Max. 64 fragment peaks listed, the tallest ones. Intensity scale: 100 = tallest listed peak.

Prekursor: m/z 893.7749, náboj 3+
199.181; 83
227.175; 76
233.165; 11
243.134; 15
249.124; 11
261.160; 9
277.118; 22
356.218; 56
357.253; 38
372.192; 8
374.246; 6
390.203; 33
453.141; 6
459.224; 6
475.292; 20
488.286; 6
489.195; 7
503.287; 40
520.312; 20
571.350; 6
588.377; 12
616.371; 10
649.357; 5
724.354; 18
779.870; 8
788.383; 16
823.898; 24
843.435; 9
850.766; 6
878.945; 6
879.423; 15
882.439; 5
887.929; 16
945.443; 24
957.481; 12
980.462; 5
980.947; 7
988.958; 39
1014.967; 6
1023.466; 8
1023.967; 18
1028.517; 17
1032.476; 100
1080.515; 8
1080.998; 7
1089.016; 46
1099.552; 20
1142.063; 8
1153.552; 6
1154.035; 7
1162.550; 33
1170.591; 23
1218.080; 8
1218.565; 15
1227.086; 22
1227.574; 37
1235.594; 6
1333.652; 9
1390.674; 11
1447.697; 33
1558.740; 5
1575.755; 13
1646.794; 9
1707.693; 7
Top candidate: LLEFLSSDQAQGGYAAANH[Carbamidomethyl]EYPLK
Probability correct: 90%
PTMs: carbamidomethylation on H19; Formula: C120H179N31O39; Precursor error: +1.9 ppm; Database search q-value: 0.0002; Precursor neutral mass: 2678.303 Da
Labelled peaks: a(2)+ 199.181; b(2)+ 227.175; FL-CO internal 233.165; LE internal 243.134; EF-CO internal 249.124; FL internal 261.160; EF internal 277.118; b(3)+ 356.218; y(3)+ 357.253; LEF-H2O internal 372.192; LEF internal 390.203; a(4)+ 475.292; b(4)+ 503.287; y(4)+ 520.312; a(5)+ 588.377; b(5)+ 616.371; y(5)+ 649.357; y(13)++ 724.354; y(14)-NH3++ 779.870; y(14)++ 788.383; y(15)++ 823.898; y(6)+ 843.435; y(16)-NH3++ 879.423; y(16)++ 887.929; y(17)++ 945.443; y(7)+ 957.481; y(18)++ 988.958; y(19)-H2O++ 1023.466; y(19)-NH3++ 1023.967; y(8)+ 1028.517; y(19)++ 1032.476; y(20)++ 1089.016; y(9)+ 1099.552; y(21)-NH3++ 1154.035; y(21)++ 1162.550; y(10)+ 1170.591; y(22)-NH3++ 1218.565; y(11)+ 1333.652; y(12)+ 1390.674; y(13)+ 1447.697; y(14)-NH3+ 1558.740; y(14)+ 1575.755; y(15)+ 1646.794

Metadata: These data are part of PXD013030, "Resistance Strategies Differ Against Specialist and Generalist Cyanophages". The protease here was trypsin. Which instrument and fragmentation? Q Exactive and HCD.